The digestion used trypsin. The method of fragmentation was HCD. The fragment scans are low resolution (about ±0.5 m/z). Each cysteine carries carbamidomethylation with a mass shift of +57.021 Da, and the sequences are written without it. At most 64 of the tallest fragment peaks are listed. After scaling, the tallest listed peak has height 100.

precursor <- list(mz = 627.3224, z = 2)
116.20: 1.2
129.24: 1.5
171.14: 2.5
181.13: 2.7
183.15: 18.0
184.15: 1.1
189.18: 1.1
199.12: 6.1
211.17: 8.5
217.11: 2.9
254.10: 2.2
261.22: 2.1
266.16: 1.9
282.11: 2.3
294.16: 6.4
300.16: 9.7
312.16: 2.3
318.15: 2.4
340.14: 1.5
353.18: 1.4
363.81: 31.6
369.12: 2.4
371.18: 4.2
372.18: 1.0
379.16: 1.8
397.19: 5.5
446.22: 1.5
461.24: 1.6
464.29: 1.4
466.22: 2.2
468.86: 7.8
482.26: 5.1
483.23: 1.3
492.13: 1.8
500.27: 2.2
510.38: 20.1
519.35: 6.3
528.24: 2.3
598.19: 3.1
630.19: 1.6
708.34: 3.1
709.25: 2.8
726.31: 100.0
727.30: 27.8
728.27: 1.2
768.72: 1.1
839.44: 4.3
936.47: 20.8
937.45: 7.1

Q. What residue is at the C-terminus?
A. Lysine (K).

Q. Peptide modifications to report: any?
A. The answer is no.

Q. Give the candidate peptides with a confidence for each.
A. ESTPIPPAAENK, 0.99

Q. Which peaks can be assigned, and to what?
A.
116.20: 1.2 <unknown>
129.24: 1.5 <unknown>
171.14: 2.5 <unknown>
181.13: 2.7 <unknown>
183.15: 18.0 <unknown>
184.15: 1.1 <unknown>
189.18: 1.1 <unknown>
199.12: 6.1 <b_2-H2O>
211.17: 8.5 <unknown>
217.11: 2.9 <b_2>
254.10: 2.2 <unknown>
261.22: 2.1 <y_2>
266.16: 1.9 <unknown>
282.11: 2.3 <unknown>
294.16: 6.4 <unknown>
300.16: 9.7 <b_3-H2O>
312.16: 2.3 <unknown>
318.15: 2.4 <b_3>
340.14: 1.5 <unknown>
353.18: 1.4 <unknown>
363.81: 31.6 <y_7^2>
369.12: 2.4 <unknown>
371.18: 4.2 <unknown>
372.18: 1.0 <unknown>
379.16: 1.8 <unknown>
397.19: 5.5 <b_4-H2O>
446.22: 1.5 <unknown>
461.24: 1.6 <y_4>
464.29: 1.4 <unknown>
466.22: 2.2 <unknown>
468.86: 7.8 <y_9^2>
482.26: 5.1 <unknown>
483.23: 1.3 <unknown>
492.13: 1.8 <unknown>
500.27: 2.2 <a_5>
510.38: 20.1 <y_10-H2O^2 or b_5-H2O>
519.35: 6.3 <y_10^2>
528.24: 2.3 <b_5>
598.19: 3.1 <unknown>
630.19: 1.6 <unknown>
708.34: 3.1 <y_7-H2O>
709.25: 2.8 <unknown>
726.31: 100.0 <y_7>
727.30: 27.8 <y_7 13C>
728.27: 1.2 <unknown>
768.72: 1.1 <unknown>
839.44: 4.3 <y_8>
936.47: 20.8 <y_9>
937.45: 7.1 <y_9 13C>

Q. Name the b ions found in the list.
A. b2, b3 and b5.